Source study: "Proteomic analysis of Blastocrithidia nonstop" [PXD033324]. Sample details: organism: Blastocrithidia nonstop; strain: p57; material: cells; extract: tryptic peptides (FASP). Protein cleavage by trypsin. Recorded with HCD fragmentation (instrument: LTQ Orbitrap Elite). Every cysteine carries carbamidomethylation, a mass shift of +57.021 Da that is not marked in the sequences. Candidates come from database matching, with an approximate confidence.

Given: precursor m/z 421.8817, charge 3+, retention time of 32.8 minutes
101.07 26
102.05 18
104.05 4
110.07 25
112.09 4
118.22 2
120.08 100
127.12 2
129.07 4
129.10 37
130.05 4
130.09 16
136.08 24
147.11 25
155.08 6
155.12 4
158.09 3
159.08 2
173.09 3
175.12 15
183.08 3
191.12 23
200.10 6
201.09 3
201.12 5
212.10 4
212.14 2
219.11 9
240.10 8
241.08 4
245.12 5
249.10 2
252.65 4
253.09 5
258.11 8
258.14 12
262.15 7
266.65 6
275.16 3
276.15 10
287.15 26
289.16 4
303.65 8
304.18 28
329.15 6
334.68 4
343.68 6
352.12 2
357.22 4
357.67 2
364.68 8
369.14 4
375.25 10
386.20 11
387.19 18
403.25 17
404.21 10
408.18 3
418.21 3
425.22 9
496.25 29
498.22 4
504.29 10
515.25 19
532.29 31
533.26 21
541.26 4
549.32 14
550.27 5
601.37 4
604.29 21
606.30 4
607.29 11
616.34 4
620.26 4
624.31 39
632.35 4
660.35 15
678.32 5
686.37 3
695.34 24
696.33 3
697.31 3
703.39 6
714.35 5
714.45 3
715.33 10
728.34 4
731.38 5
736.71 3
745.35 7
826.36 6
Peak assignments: y1 = 147.11 | y2 = 276.15 | y3 = 404.21 | y4 = 533.26 | y5 = 604.29 | b2 = 304.18 | b3 = 403.25 | b4 = 532.29 | b4(2+) = 266.65 | b5 = 660.35 | b6 = 731.38 | y1-H2O = 129.10 | y1-NH3 = 130.09 | y2-H2O = 258.14 | y3-H2O = 386.20 | y3-NH3 = 387.19 | y4-H2O = 515.25 | y6-NH3 = 715.33 | y6-H2O(2+) = 357.67 | y9-NH3(2+) = 550.27 | b2-NH3 = 287.15 | b6-NH3 = 714.35 | a3 = 375.25 | a4 = 504.29 | a5 = 632.35 | a6 = 703.39 | int AE-CO = 173.09 | int AE-H2O = 183.08 | int QA = 200.10 | int AE = 201.09 | int EQ-H2O = 240.10 | int EQ = 258.11 | int EQA = 329.15 | imm. Q = 101.07 | imm. E = 102.05 | imm. R-NH3 = 112.09 | imm. F = 120.08
Sequence: FRVEQAEQEK (confident)
Modifications: none
Calculated mass: 1262.6255 Da
Mass error: -1.8 ppm
Explained intensity: 58%
Cleavages seen: 8 of 9
Measured neutral mass: 1262.623 Da